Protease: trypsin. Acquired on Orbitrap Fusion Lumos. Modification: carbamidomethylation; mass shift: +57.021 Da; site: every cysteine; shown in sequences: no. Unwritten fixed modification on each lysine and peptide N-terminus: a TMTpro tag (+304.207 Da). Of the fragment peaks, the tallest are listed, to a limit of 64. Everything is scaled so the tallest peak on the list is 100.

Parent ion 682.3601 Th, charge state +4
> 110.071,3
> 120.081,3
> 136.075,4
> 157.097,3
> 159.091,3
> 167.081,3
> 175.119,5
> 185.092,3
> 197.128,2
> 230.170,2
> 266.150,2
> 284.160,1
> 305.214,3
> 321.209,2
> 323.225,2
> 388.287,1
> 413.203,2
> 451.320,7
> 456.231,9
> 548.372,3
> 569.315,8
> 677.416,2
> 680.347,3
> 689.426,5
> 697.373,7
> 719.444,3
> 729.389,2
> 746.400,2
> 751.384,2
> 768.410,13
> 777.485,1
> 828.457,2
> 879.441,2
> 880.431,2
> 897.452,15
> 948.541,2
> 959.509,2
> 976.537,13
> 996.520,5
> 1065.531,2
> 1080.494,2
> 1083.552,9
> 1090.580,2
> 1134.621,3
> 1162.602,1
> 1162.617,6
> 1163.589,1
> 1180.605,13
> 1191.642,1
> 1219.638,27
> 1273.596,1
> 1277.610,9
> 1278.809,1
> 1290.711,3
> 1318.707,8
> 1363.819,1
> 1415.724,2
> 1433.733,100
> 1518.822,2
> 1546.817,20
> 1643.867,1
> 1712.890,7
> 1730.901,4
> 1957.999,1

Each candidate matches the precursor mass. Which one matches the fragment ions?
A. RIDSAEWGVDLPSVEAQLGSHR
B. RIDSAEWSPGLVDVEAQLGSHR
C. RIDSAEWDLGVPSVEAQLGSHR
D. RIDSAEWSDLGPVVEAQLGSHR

A
b and y ion matches: 18 for A, 11 for B, 15 for C and 11 for D.

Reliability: near certain
Fragment matches: {"110.071": "Imm-H", "157.097": "int. GV", "159.091": "Imm-W", "167.081": "int. PS-H2O", "175.119": "y1", "185.092": "int. PS", "266.150": "int. PSV-H2O", "284.160": "int. PSV", "305.214": "intact tag", "413.203": "int. DLPS", "456.231": "y4", "569.315": "y5", "680.347": "y6-NH3", "689.426": "b3", "697.373": "y6", "751.384": "y7-NH3", "768.410": "y7", "879.441": "y8-H2O", "880.431": "y8-NH3", "897.452": "y8", "948.541": "a6", "959.509": "b6-NH3", "976.537": "b6", "996.520": "y9", "1083.552": "y10", "1134.621": "a7", "1162.602": "y11-H2O", "1162.617": "b7", "1163.589": "y11-NH3", "1180.605": "y11", "1191.642": "a8", "1219.638": "b8", "1290.711": "a9", "1318.707": "b9", "1415.724": "b10-H2O", "1433.733": "b10", "1518.822": "a11", "1546.817": "b11", "1643.867": "b12", "1712.890": "b13-H2O", "1730.901": "b13"}